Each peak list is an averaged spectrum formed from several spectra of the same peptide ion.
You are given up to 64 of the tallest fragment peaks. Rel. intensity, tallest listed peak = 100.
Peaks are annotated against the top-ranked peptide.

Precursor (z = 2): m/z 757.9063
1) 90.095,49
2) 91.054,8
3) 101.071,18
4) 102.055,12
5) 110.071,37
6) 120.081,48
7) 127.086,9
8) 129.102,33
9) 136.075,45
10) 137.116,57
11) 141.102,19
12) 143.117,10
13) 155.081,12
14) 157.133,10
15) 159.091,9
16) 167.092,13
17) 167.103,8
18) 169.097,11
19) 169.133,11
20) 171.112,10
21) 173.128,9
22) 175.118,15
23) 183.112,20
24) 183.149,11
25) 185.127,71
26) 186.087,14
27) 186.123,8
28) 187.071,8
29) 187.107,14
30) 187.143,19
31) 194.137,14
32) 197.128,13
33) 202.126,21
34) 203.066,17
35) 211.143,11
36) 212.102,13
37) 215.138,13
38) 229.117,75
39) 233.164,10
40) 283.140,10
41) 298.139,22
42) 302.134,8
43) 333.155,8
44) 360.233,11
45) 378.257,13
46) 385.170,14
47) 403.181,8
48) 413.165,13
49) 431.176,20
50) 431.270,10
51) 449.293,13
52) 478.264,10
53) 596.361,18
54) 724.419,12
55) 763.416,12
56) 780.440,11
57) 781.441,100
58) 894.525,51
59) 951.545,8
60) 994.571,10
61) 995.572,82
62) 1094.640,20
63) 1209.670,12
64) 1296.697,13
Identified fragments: 175.118 y1, 229.117 b2, 431.176 b4, 298.139 b3-H2O, 413.165 b4-H2O, 403.181 a4, 101.071 immonium Q, 120.081 immonium F
Proposed peptide: DLSDVTLGQFAGK[Label:13C(6)15N(2)]R
How sure: low

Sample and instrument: Organism(s): Escherichia coli. The peptide ions were fragmented by HCD.